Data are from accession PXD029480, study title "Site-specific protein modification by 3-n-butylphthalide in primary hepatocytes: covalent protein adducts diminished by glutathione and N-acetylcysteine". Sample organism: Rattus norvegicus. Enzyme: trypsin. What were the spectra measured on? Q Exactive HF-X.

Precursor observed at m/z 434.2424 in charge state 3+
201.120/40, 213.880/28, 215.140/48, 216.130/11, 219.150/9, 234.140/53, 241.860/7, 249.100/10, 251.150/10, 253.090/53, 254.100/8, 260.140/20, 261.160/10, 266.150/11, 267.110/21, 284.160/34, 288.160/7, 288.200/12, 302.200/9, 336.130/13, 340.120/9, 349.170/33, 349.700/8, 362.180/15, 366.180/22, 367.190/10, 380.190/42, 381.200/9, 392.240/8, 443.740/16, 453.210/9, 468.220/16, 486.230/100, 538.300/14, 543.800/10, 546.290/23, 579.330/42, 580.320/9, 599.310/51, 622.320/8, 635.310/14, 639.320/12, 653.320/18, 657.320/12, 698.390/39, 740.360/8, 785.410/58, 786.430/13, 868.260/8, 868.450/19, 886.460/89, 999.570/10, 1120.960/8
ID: LTSLTSVLHDSK
Conf.: 99%
Mods: none
Elemental formula: C56H97N15O20
Precursor mass error: +1.5 ppm
Explained intensity: 49%
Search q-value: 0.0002
Specificity: one end was not made by the enzyme
Order not fixed by the main ion series: L1-T2, S3-L4, D10-K12
What each peak is:
486.230: y4
886.460: y8
785.410: y7
599.310: y5
215.140: b2
698.390: y6
284.160: b3-18
349.170: y3
366.180: int. LHD
868.450: y8-18
443.740: y8^2
468.220: y4-18
216.130: y2-18
543.800: y10^2
251.150: int. LH
453.210: int. LHDS
349.700: y6^2